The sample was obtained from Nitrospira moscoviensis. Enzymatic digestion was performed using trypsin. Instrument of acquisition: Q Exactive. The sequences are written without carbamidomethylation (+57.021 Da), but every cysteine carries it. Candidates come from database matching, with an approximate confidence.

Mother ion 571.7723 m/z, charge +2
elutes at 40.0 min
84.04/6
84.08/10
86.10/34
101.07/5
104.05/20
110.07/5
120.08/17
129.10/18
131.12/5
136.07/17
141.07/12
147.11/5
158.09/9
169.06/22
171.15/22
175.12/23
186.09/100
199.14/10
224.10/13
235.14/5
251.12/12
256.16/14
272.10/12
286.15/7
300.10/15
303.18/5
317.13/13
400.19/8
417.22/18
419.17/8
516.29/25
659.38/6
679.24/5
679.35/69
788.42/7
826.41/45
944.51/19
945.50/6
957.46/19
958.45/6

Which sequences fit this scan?
ANMFYVNQR (prob. 99%)

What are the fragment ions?
175.12 (y1) | 303.18 (y2) | 417.22 (y3) | 516.29 (y4) | 679.35 (y5) | 826.41 (y6) | 957.46 (y7) | 186.09 (b2) | 317.13 (b3) | 286.15 (y2-NH3) | 400.19 (y3-NH3) | 169.06 (b2-NH3) | 300.10 (b3-NH3) | 158.09 (a2) | 84.04 (imm(Q-NH3)) | 101.07 (imm(Q)) | 104.05 (imm(M)) | 120.08 (imm(F)) | 136.07 (imm(Y))

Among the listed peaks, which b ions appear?
b2 and b3.